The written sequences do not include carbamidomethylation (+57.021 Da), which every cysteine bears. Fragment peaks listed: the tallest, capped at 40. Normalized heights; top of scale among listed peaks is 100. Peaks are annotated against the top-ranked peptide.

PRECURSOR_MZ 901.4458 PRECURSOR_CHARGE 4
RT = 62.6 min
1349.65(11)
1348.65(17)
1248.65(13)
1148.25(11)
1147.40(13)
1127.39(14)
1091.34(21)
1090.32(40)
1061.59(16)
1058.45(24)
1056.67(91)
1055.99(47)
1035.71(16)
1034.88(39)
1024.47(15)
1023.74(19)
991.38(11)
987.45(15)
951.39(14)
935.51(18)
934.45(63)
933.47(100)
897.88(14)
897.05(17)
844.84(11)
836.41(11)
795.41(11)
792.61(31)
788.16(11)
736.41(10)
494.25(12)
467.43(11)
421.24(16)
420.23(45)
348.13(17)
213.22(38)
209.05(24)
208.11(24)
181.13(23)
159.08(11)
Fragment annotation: 159.08: imm W, 208.11: b2-H2O+, 209.05: b2-NH3+, 348.13: y4+, 420.23: b4-H2O+, 421.24: b4-H2O+ isotope, 467.43: y9++, 836.41: y8+, 897.05: precursor-H2O++++, 933.47: y9+, 934.45: y9+ isotope, 991.38: y27+++ or y18++, 1023.74: y28+++, 1055.99: y29+++, 1061.59: y10+, 1090.32: y20++, 1348.65: y12+, 1349.65: y12+ isotope
Proposed peptide: QPPDPPVDVEVHNPTAEAM(ox)TITWKPPLYDGGSK, highly likely
Monoisotopic mass: 3601.7399 Da
Error: +3.9 ppm
Explained intensity: 52%
Backbone bonds with an ion: 8 of 32
Protein: Titin (TTN, Q8WZ42)
Residues: 15505-15537
Protein's organism: Homo sapiens
Precursor neutral mass: 3601.754 Da
Residues the ladder does not order: Q1-D4, P6-N13, P14-I21, T22-W23, P26-D29, G30-K33

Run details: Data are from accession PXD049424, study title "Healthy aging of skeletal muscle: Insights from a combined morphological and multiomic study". The sample was taken from Homo sapiens. Sample conditions: material: skeletal muscle biopsy; clinical group: healthy (no neuromuscular disorder); extract: whole tissue protein lysate, tryptic digest. The digest was prepared with trypsin. Measured on Orbitrap Fusion Lumos (HCD). MS2 resolution: low (0.5 m/z tolerance).